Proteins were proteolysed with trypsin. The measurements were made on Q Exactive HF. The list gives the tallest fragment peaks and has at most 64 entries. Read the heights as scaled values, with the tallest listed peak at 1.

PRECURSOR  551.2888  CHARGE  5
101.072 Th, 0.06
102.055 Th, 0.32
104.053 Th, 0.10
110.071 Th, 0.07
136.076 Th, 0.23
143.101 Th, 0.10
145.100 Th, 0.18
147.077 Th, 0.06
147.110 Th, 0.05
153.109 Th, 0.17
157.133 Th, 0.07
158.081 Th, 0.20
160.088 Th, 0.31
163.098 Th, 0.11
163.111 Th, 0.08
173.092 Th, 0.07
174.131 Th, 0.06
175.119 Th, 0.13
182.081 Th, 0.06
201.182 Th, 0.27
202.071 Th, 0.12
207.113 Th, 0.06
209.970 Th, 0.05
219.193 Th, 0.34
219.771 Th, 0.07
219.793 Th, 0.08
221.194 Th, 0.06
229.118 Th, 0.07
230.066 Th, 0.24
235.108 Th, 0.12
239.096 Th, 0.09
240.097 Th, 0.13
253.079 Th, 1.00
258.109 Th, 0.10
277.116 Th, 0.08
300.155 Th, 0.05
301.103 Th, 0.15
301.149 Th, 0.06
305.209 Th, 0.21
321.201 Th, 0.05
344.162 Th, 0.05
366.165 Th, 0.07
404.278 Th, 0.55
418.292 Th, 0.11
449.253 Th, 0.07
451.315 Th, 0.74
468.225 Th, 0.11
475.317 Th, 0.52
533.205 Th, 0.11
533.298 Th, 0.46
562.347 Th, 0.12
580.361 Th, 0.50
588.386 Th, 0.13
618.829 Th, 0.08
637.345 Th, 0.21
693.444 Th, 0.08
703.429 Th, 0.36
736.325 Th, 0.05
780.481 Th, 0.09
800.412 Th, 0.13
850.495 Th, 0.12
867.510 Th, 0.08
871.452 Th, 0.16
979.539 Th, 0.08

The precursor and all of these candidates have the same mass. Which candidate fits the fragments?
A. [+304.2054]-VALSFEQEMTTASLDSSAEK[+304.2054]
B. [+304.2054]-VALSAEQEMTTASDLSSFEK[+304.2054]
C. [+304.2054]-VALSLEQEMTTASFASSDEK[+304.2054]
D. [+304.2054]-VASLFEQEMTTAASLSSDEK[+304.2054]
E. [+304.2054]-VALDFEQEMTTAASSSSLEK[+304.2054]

The answer is E. Matched fragment ions of the b and y series: 4 for A, 4 for B, 4 for C, 5 for D and 10 for E.

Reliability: 99%
Identified fragments: immonium Q = 101.072; immonium E = 102.055; immonium M = 104.053; internal ALD = 300.155; b1 = 404.278; y1 = 451.315; b2 = 475.317; y2-H2O = 562.347; y2 = 580.361; y3 = 693.444; b4 = 703.429; y4 = 780.481; b5 = 850.495; y5 = 867.510; b6 = 979.539